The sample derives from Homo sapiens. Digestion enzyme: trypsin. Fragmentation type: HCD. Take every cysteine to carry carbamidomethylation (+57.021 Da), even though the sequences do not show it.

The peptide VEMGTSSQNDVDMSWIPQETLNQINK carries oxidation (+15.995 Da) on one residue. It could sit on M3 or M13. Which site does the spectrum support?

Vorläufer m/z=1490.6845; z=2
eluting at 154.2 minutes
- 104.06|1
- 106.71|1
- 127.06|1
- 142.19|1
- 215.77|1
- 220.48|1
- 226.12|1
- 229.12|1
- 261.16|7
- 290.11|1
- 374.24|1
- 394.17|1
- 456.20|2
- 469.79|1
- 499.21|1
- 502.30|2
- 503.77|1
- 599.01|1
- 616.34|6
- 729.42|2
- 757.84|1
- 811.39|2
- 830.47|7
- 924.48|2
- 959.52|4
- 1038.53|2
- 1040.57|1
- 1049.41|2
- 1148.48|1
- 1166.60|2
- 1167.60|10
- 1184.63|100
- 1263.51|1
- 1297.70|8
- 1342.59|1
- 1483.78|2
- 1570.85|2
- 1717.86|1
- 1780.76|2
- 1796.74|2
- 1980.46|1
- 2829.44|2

M13 is the site: VEMGTSSQNDVDM[Oxidation]SWIPQETLNQINK. The assignment to M13 agrees with b10 at 1049.41, b12 at 1263.51 and y14 at 1717.86, while the assignment to M3 does not.

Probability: 99%
Peaks accounted for: 226.12 is internal PQ, 229.12 is b2, 261.16 is y2, 290.11 is internal MGT, 374.24 is y3, 456.20 is internal PQET, 502.30 is y4, 616.34 is y5, 729.42 is y6, 830.47 is y7, 959.52 is y8, 1049.41 is b10, 1148.48 is b11, 1166.60 is y10-H2O, 1167.60 is y10-NH3, 1184.63 is y10, 1263.51 is b12, 1297.70 is y11, 1483.78 is y12, 1717.86 is y14, 1796.74 is b16